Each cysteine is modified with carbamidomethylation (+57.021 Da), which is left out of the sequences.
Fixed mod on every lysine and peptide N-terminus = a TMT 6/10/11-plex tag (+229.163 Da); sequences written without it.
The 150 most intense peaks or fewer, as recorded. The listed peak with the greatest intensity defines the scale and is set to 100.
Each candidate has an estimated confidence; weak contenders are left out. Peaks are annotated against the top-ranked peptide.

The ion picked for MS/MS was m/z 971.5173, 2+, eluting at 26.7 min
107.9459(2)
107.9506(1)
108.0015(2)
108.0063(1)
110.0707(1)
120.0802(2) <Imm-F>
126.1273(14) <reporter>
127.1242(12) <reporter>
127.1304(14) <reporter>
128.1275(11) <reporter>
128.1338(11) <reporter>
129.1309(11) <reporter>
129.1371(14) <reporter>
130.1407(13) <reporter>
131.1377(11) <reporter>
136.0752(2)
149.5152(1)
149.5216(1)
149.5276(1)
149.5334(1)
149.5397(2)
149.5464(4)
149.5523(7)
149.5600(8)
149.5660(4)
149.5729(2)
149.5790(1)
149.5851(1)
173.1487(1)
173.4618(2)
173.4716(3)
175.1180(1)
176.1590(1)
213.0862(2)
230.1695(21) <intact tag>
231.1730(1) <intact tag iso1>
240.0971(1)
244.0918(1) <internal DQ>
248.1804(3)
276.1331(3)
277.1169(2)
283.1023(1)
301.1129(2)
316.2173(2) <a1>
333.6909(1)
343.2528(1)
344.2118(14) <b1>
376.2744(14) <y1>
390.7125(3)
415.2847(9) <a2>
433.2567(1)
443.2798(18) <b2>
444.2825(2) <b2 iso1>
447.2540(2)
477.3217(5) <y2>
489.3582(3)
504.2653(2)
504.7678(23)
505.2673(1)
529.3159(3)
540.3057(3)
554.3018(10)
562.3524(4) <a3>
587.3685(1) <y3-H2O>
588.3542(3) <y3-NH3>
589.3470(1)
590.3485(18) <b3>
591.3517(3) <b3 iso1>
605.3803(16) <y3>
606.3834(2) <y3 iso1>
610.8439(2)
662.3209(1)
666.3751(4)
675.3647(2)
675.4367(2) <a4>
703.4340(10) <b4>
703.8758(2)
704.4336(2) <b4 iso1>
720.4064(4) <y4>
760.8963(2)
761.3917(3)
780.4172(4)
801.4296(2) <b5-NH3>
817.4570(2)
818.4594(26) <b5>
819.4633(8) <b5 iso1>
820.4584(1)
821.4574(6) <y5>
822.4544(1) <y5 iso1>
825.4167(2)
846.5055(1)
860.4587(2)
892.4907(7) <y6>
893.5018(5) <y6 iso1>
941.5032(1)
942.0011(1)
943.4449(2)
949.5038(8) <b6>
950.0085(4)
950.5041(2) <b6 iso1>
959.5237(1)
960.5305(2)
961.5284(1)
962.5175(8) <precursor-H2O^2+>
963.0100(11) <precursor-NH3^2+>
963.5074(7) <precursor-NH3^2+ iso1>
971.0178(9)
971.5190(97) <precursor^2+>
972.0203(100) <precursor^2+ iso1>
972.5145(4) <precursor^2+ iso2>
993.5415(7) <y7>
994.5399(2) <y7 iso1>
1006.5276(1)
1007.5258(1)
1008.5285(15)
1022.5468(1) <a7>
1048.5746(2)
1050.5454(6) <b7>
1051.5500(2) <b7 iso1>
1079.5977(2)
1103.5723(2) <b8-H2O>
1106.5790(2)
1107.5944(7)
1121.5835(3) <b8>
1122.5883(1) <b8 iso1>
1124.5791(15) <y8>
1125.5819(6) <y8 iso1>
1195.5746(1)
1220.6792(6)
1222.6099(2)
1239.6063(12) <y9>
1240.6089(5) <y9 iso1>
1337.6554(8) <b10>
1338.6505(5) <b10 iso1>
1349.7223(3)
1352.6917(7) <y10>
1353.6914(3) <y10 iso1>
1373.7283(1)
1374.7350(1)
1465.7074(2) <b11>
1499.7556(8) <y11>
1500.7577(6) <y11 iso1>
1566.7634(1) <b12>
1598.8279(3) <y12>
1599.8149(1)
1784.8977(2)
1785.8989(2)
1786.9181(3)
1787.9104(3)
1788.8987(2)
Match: NVFIDMTATDQTK
Est. probability: 0.99
Modifications: only the fixed ones
Error: -4.3 ppm
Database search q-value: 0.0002
Taxon: Chaetomium thermophilum
Observed mass: 1941.020 Da
Order not shown by the fragments: none

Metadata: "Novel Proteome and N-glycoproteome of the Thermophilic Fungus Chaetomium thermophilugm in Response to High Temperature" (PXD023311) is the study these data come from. Species sampled: Thermochaetoides thermophila. Proteins were subjected to digestion with trypsin. Instrument: Q Exactive Plus, HCD.